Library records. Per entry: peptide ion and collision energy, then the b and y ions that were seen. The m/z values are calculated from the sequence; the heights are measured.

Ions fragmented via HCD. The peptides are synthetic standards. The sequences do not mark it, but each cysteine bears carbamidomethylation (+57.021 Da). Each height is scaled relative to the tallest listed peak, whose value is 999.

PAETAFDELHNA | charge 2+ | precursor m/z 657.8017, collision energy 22
169.10	889	b2
204.10	220	y2
298.14	999	b3
341.16	460	y3
399.19	549	b4
454.24	280	y4
470.22	629	b5
556.26	699	b10 2+
573.76	70	y10 2+
583.28	350	y5
609.28	60	y11 2+
613.28	879	b11 2+
617.29	300	b6
698.31	529	y6
732.32	260	b7
845.38	839	y7
861.36	120	b8
916.42	569	y8
974.45	140	b9
1017.46	599	y9
1111.51	140	b10
1146.51	659	y10
1217.54	300	y11

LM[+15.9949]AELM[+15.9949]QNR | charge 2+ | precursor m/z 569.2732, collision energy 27
175.12	30	y1
261.13	300	b2
289.16	50	y2
332.16	120	b3
417.22	80	y3
439.21	20	y7 2+
461.21	90	b4
512.73	200	y8 2+
564.26	150	y4
574.29	20	b5
677.34	240	y5
721.33	10	b6
806.38	210	y6
877.42	999	y7
1024.46	40	y8

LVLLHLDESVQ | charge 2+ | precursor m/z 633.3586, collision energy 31
147.08	999	y1
213.16	100	b2
246.14	130	y2
326.24	40	b3
510.79	20	b9 2+
576.39	120	b5
689.47	140	b6
804.50	100	b7
827.39	30	y7
933.54	170	b8
940.47	20	y8
1020.57	290	b9
1053.56	70	y9
1119.64	90	b10

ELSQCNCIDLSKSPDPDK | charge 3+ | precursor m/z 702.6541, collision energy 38
147.11	200	y1
243.13	110	b2
262.14	210	y2
359.19	999	y3
474.22	60	y4
551.27	10	y10 2+
571.27	310	y5
658.30	320	y6
687.83	20	y12 2+
786.40	90	y7
824.87	20	y14 2+
873.43	170	y8
986.52	110	y9
1101.54	200	y10
1214.63	50	y11
1374.66	20	y12
1488.70	10	y13

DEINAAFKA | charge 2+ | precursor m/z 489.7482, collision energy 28
218.15	240	y2
245.08	999	b2
358.16	100	b3
365.22	170	y3
367.71	90	y7 2+
436.26	170	y4
472.20	30	b4
507.29	210	y5
543.24	60	b5
614.28	40	b6
621.34	629	y6
734.42	519	y7
761.35	20	b7

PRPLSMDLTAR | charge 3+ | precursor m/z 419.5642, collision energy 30
175.12	519	y1
246.16	170	y2
254.16	340	b2
276.17	130	b5 2+
341.69	30	b6 2+
347.20	789	y3
399.20	130	b7 2+
460.29	619	y4
464.30	260	b4
551.33	679	b5
575.31	999	y5
580.32	30	y10 2+
682.37	40	b6
706.36	200	y6
793.39	40	y7
797.40	350	b7

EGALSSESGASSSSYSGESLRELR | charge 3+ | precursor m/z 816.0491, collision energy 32
175.12	70	y1
187.07	120	b2
258.11	280	b3
288.20	120	y2
371.19	20	b4
387.24	10	y6 2+
417.25	20	y3
458.22	20	b5
605.31	20	y10 2+
648.83	20	y11 2+
692.35	50	y12 2+
735.86	70	y13 2+
773.46	40	y6
779.38	170	y14 2+
814.90	100	y15 2+
843.41	350	y16 2+
886.92	639	y17 2+
951.45	280	y18 2+
994.96	639	y19 2+
1038.48	999	y20 2+
1095.02	150	y21 2+
1130.54	20	y22 2+

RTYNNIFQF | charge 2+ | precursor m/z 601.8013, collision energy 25
166.09	150	y1
294.14	240	y2
325.16	90	b5 2+
381.70	220	b6 2+
421.22	20	b3
441.21	110	y3
455.23	90	b7 2+
519.26	40	b8 2+
535.26	40	b4
649.31	410	b5
762.39	999	b6
909.46	739	b7
1037.52	200	b8

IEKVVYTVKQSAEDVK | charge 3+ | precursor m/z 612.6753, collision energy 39
147.11	809	y1
243.13	290	b2
246.18	999	y2
361.21	170	y3
371.23	90	b3
417.24	30	b7 2+
452.74	60	y8 2+
470.30	270	b4
502.27	20	y9 2+
552.80	50	y10 2+
561.29	130	y5
569.37	60	b5
634.33	90	y11 2+
648.32	320	y6
683.86	50	y12 2+
732.43	30	b6
733.40	40	y13 2+
776.38	210	y7
797.45	40	y14 2+
833.48	20	b7
861.97	20	y15 2+
904.47	280	y8
1003.54	90	y9
1104.59	150	y10
1267.65	110	y11
1366.72	40	y12

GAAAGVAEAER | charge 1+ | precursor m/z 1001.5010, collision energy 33
129.07	130	b2
175.12	350	y1
200.10	320	b3
271.14	130	b4
304.16	110	y2
328.16	539	b5
375.20	969	y3
427.23	999	b6
498.27	90	b7
575.28	460	y5
627.31	539	b8
731.37	100	y7
802.41	450	y8
873.44	390	y9

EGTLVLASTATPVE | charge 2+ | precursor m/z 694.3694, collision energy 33
148.06	320	y1
187.07	30	b2
247.13	170	y2
288.12	110	b3
344.18	999	y3
401.20	110	b4
445.23	150	y4
500.27	140	b5
613.36	80	b6
684.39	90	b7
771.42	30	b8
872.47	10	b9
1044.56	20	b11

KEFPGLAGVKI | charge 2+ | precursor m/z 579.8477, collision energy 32
132.10	67	y1
258.14	233	b2
260.20	832	y2
359.27	67	y3
372.21	33	b7 2+
377.74	133	y8 2+
405.21	533	b3
416.29	200	y4
451.28	67	y9 2+
487.32	200	y5
559.29	33	b5
600.41	33	y6
657.43	133	y7
672.37	133	b6
743.41	100	b7
754.48	999	y8
800.43	266	b8
899.50	533	b9
901.55	533	y9
1030.59	266	y10

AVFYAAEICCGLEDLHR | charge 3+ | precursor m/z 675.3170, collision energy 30
171.11	500	b2
175.12	380	y1
312.18	160	y2
318.18	290	b3
425.26	220	y3
540.29	250	y4
580.25	430	y9 2+
636.79	330	y10 2+
669.33	390	y5
701.32	260	y11 2+
736.83	619	y12 2+
772.35	979	y13 2+
782.42	210	y6
839.44	470	y7
853.88	599	y14 2+
927.42	440	y15 2+
999.47	490	y8
1159.50	999	y9
1272.58	260	y10